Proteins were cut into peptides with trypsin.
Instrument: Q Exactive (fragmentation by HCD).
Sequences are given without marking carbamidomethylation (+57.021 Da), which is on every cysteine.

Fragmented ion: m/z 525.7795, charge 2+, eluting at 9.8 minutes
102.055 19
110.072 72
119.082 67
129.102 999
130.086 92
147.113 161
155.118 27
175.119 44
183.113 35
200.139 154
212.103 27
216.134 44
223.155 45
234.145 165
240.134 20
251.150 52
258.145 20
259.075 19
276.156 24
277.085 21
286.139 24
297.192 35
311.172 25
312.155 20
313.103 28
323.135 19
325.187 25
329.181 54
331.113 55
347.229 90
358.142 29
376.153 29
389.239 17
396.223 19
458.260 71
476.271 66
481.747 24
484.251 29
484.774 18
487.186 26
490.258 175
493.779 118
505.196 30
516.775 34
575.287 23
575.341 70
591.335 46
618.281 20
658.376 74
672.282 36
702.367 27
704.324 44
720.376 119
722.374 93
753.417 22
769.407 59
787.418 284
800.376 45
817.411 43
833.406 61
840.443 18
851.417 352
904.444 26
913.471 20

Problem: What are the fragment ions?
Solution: 147.11 [y1], 234.15 [y2], 347.23 [y3], 476.27 [y4], 575.34 [y5], 722.37 [y6], 851.42 [y7], 490.26 [y8(2+)], 200.14 [b2], 329.18 [b3], 575.29 [b5], 704.32 [b6], 817.41 [b7], 904.44 [b8], 129.10 [y1-H2O], 130.09 [y1-NH3], 216.13 [y2-H2O], 458.26 [y4-H2O], 658.38 [y6-CH4SO], 787.42 [y7-CH4SO], 833.41 [y7-H2O], 481.75 [y8-NH3(2+)], 183.11 [b2-NH3], 311.17 [b3-H2O], 312.16 [b3-NH3], 753.42 [b7-CH4SO], 840.44 [b8-CH4SO], 493.78 [precursor-CH4SO(2+)], 516.78 [precursor-H2O(2+)], 240.13 [int. KE-H2O], 258.15 [int. KE], 259.08 [int. EM(+15.99)-H2O], 277.09 [int. EM(+15.99)], 358.14 [int. EM(+15.99)V-H2O], 376.15 [int. EM(+15.99)V], 505.20 [int. EM(+15.99)VE], 102.06 [imm E]

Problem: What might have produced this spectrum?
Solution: AKEM(+15.99)VELSK
ID confidence: near certain, 99%

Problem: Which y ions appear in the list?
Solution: y1, y2, y3, y4, y5, y6, y7 and y8.